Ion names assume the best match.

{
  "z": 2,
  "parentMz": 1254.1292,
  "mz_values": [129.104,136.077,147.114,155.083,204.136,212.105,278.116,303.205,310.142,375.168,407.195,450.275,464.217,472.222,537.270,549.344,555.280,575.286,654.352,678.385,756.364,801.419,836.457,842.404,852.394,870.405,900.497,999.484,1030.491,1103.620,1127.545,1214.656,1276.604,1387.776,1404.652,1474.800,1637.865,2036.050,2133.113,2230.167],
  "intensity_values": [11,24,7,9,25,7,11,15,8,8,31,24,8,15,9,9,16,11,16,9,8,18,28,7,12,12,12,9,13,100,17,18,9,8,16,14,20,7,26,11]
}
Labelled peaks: 147.114: y(1), 204.136: y(2), 303.205: y(3), 450.275: y(4), 549.344: y(5), 678.385: y(6), 836.457: y(8), 1103.620: y(11), 1387.776: y(14), 1474.800: y(15), 1637.865: y(16), 2036.050: y(20), 2133.113: y(21), 2230.167: y(22), 278.116: b(3), 375.168: b(4), 472.222: b(5), 870.405: b(9), 1276.604: b(13), 1404.652: b(14), 129.104: y(1)-H2O, 1214.656: y(12)-NH3, 852.394: b(9)-H2O, 155.083: int(GP), 212.105: int(GGP), 310.142: int(PPD), 407.195: int(PPPD), 555.280: int(PGIGTE), 136.077: Y immonium
Possible sequences:
1. YGGPPPDSVYSGVQPGIGTEVFVGK [very strong, 99%]
Calculated monoisotopic mass: 2506.2380 Da; Precursor error: +2.3 ppm; Matched intensity: 80%; Cleavages seen: 15 of 24; Residues whose order the peaks leave open: Y1-G3, P6-V9, G12-V13, P15-I17, G18-T19

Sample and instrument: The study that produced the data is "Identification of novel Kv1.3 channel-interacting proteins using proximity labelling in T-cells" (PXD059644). Species: Homo sapiens. Conditions of this sample: strain: Jurkat clone E6-1; material: cells; medium: RPMI-1640 with 10% FBS. Proteins were cut into peptides with trypsin. The mass spectrometer was Q Exactive. Fragment peaks have been charge-reduced to 1+ wherever their charge could be determined.